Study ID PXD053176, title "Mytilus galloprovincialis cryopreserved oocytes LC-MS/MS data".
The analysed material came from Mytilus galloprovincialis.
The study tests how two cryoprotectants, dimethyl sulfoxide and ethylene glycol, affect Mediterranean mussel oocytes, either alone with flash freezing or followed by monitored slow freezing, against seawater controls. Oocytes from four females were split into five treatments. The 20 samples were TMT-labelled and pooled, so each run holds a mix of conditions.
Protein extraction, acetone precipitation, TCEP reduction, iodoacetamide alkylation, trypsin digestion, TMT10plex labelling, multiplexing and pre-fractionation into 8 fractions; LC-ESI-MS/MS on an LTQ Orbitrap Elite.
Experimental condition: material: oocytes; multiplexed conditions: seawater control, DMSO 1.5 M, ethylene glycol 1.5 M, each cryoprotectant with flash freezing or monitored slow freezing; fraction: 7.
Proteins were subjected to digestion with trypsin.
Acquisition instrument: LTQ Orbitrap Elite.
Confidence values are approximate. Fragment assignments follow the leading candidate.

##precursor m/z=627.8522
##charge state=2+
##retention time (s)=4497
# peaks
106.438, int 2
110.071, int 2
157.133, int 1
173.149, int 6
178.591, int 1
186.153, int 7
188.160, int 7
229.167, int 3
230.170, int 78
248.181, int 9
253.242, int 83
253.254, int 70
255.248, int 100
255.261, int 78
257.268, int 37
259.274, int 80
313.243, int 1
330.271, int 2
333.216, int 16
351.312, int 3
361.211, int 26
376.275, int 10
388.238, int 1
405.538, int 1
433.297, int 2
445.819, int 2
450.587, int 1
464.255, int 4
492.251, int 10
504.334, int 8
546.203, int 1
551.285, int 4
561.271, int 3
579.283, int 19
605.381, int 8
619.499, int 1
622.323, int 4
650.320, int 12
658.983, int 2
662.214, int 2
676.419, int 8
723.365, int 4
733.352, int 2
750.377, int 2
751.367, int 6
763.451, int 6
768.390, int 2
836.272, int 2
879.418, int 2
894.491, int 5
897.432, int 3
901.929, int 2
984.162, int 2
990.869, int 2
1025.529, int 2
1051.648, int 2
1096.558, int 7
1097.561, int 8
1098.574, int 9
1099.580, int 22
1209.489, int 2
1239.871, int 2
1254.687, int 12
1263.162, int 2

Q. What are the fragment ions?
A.
376.275 → y1 +K[TMT6plex]
504.334 → y2 +Q
605.381 → y3 +T
676.419 → y4 +A
763.451 → y5 +S
894.491 → y6 +M
361.211 → b1 +[TMT6plex]-M
492.251 → b2 +M
579.283 → b3 +S
650.320 → b4 +A
751.367 → b5 +T
879.418 → b6 +Q
561.271 → b3-H2O
733.352 → b5-H2O
333.216 → a1
464.255 → a2
551.285 → a3
622.323 → a4
1254.687 → prec
230.170 → tag ion

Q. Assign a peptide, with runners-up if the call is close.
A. [TMT6plex]-MMSATQK[TMT6plex]
Chance of being right: 99%
Also possible: none

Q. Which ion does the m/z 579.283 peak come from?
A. m/z 579.283: b3, the first 3 residues (MMS), charge 1+.

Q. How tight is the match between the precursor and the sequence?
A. m/z calculated: 627.8512. Resulting error: +1.7 ppm.